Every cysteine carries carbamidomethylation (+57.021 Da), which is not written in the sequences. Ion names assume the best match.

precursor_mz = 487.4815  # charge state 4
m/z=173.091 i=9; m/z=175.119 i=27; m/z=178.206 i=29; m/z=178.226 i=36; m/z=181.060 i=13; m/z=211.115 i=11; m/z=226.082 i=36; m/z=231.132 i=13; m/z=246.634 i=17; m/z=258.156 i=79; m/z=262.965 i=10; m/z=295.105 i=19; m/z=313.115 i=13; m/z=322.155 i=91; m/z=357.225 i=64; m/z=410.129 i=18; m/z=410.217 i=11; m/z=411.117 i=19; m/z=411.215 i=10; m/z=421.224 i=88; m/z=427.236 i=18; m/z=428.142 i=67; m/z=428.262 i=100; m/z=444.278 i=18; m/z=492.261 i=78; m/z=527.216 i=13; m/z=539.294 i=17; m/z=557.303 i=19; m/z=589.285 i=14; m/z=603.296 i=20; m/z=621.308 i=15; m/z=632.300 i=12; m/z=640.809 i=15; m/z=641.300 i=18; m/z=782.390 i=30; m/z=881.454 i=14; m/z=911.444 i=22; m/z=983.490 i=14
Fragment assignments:
175.12  y(1)+
322.16  y(2)+
421.22  y(3)+
211.12  y(3)++
492.26  y(4)+
246.63  y(4)++
621.31  y(5)+
258.16  y(2)-CH4SO+
357.23  y(3)-CH4SO+
428.26  y(4)-CH4SO+
557.30  y(5)-CH4SO+
603.30  y(5)-H2O+
226.08  b(2)-H2O+
313.12  b(3)-H2O+
428.14  b(4)-H2O+
527.22  b(5)-H2O+
Likeliest peptide: ENSDVK[GG]THGPFEAVM[Oxidation]R, 0.90
Mods: a diglycine remnant of ubiquitin on K6 and oxidation on M15 | Formula: C81H127N25O29S | Precursor mass error: +0.9 ppm | Intensity explained: 66% | Backbone bonds with an ion: 5 of 15 | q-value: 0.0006 | Protein: E3 ubiquitin-protein ligase RNF213 (RNF213, Q63HN8) | Precursor neutral mass: 1945.897 Da | Stretches of unproven order: E1-F11

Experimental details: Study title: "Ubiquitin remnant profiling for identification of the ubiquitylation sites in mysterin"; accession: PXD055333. The material is from Homo sapiens. Sample details: strain: HEK293T; material: cells; genotype: mysterin RZ finger mutant (H4509A) overexpression; extract: K-ε-GG ubiquitin remnant peptide enrichment. The digesting enzyme was trypsin. MS2 spectra: HCD, acquired on Orbitrap Fusion Lumos.